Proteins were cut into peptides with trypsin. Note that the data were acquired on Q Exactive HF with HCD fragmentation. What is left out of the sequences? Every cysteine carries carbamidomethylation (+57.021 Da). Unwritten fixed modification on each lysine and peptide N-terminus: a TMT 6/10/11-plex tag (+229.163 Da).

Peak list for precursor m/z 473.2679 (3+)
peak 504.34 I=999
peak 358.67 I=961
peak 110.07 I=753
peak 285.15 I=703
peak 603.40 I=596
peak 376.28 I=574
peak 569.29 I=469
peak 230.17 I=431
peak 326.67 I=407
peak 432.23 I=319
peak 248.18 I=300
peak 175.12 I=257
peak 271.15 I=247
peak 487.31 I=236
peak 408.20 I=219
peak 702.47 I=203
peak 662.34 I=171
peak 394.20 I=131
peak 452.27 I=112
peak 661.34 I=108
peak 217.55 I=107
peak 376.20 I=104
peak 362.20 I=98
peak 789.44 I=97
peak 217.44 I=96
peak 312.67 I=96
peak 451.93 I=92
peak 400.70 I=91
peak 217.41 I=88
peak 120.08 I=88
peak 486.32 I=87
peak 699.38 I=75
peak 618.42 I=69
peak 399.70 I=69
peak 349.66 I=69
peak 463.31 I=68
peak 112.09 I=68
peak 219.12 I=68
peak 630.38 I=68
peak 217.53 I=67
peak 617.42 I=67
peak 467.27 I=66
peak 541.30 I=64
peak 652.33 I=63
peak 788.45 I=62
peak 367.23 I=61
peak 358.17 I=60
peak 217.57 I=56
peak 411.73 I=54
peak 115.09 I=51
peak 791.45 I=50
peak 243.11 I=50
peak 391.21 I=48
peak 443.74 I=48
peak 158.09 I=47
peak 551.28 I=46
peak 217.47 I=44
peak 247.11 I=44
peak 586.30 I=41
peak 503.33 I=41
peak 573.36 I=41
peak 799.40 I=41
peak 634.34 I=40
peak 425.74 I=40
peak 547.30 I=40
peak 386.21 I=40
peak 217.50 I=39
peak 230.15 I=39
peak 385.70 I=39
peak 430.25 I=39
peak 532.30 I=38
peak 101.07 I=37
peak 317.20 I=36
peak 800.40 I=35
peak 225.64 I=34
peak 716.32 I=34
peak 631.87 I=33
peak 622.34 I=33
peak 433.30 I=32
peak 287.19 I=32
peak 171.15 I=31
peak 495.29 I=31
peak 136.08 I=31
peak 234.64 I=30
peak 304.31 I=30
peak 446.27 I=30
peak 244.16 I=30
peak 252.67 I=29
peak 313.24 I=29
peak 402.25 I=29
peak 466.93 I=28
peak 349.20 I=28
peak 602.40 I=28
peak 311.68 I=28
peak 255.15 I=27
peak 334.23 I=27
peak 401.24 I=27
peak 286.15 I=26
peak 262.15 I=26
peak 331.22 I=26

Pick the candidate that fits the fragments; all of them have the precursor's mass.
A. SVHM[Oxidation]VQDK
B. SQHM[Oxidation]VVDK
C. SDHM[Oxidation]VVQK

Answer C: SDHM[Oxidation]VVQK. Series b and y, matched ions: 2 for A, 2 for B and 12 for C.

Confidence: secure
Peak assignments:
101.07 → Q immonium
110.07 → H immonium
219.12 → int(M[Oxidation]V-CO)
230.17 → intact tag
244.16 → y2-NH3 2+
247.11 → int(M[Oxidation]V)
252.67 → y2 2+
285.15 → b3 2+
317.20 → b1
349.66 → b4-H2O 2+
358.67 → b4 2+
376.28 → y1
408.20 → b5 2+
432.23 → b2
451.93 → precursor-CH4SO 3+
452.27 → precursor-CH4SO 3+ isotope
486.32 → y2-H2O
487.31 → y2-NH3
504.34 → y2
541.30 → a3
551.28 → b3-H2O
569.29 → b3
603.40 → y3
652.33 → b4-CH4SO
702.47 → y4
716.32 → b4